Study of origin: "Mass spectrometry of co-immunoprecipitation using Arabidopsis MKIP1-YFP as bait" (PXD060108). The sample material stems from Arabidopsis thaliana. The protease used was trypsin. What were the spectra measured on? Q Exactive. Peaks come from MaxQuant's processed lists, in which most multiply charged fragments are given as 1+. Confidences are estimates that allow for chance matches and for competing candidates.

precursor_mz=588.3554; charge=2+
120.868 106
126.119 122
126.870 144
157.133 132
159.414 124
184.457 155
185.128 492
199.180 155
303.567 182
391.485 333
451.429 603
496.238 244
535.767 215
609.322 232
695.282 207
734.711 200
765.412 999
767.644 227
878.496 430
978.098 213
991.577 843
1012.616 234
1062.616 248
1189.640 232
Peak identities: y4+ = 496.238 | y5+ +L = 609.322 | y7+ +GV = 765.412 | y8+ +L = 878.496 | y9+ +L = 991.577 | y10+ +A = 1062.616 | b2+ +IA = 185.128 | a2+ = 157.133
Peptide call: IALLGVLYGEK (prob. 0.99)
Elemental formula: C56H94N12O15; Cleavages seen: 6 of 10; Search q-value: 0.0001; Precursor neutral mass: 1174.696 Da; Residues whose order the peaks leave open: G5-V6, Y8-K11